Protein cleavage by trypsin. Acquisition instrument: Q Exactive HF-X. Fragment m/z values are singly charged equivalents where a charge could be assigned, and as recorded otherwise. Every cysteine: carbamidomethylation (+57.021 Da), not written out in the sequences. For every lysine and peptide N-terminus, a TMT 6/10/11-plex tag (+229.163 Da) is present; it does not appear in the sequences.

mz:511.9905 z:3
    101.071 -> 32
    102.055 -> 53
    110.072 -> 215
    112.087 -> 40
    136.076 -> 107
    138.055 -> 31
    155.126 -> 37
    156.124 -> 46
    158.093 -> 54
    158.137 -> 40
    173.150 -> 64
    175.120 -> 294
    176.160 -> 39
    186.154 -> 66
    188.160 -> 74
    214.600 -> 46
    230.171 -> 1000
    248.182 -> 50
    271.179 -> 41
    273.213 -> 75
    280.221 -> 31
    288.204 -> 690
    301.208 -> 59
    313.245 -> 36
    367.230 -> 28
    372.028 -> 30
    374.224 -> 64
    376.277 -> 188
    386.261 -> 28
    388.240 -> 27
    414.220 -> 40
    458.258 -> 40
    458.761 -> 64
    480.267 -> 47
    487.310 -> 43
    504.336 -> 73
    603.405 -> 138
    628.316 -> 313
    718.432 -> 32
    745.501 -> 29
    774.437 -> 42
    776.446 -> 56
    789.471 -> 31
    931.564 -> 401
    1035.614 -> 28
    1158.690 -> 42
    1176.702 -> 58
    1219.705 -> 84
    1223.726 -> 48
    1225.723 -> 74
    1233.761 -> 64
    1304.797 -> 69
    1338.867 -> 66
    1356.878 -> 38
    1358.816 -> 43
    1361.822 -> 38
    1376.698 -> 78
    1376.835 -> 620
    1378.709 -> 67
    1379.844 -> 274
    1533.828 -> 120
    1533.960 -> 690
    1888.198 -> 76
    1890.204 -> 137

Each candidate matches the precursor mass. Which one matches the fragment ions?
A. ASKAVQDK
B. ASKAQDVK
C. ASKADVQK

C; ASKADVQK. b and y ions matched to peaks: 8 for A, 8 for B and 11 for C.

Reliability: 99%
Fragment matches:
y1 376.277
y2 504.336
y3 603.405
y4 718.432
y5 789.471
y7 1233.761
b1 301.208
b2 388.240
b3 745.501
b5 931.564
b7 1158.690
y2-NH3 487.310
a1 273.213
prec 1533.960
imm. Q 101.071
tag ion 230.171